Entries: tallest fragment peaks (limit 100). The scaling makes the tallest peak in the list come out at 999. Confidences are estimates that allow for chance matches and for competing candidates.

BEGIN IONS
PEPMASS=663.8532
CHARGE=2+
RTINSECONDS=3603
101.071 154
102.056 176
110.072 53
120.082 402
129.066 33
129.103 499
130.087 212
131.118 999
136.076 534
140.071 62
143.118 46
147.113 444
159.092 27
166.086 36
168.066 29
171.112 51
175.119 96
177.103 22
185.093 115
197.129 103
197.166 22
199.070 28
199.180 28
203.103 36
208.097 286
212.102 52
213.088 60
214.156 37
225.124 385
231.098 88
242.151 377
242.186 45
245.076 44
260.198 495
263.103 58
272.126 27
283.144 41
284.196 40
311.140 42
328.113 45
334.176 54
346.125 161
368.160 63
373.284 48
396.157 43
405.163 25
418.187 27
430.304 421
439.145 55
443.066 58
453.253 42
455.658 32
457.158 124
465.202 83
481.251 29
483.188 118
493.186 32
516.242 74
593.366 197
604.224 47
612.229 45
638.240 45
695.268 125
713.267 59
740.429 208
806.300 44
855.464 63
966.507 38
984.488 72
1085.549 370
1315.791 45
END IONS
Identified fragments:
m/z 147.113: y1
m/z 260.198: y2
m/z 373.284: y3
m/z 430.304: y4
m/z 593.366: y5
m/z 740.429: y6
m/z 855.464: y7
m/z 984.488: y8
m/z 1085.549: y9
m/z 242.151: b2
m/z 129.103: y1-H2O
m/z 130.087: y1-NH3
m/z 242.186: y2-H2O
m/z 966.507: y8-H2O
m/z 225.124: b2-NH3
m/z 214.156: a2
m/z 143.118: int GI-CO
m/z 171.112: int GI
m/z 203.103: int TE-CO
m/z 213.088: int TE-H2O
m/z 231.098: int TE
m/z 245.076: int ED
m/z 263.103: int DF
m/z 283.144: int FY-CO
m/z 284.196: int GIL
m/z 311.140: int FY
m/z 328.113: int TED-H2O
m/z 334.176: int YGI
m/z 346.125: int TED
m/z 368.160: int FYG
m/z 483.188: int DFYG
m/z 101.071: imm Q
m/z 102.056: imm E
m/z 120.082: imm F
m/z 136.076: imm Y
Assignment: LQTEDFYGILK, near certain, 99%
Modified residues: none
Theoretical neutral mass: 1325.6867 Da
Error: +3.9 ppm
Share of listed intensity explained: 67%
Cleavages seen: 9 of 10
Order not fixed by the main ion series: L1-Q2

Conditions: The sample: material: cell pellet. Digestion enzyme: trypsin. The mass spectrometer was Q Exactive.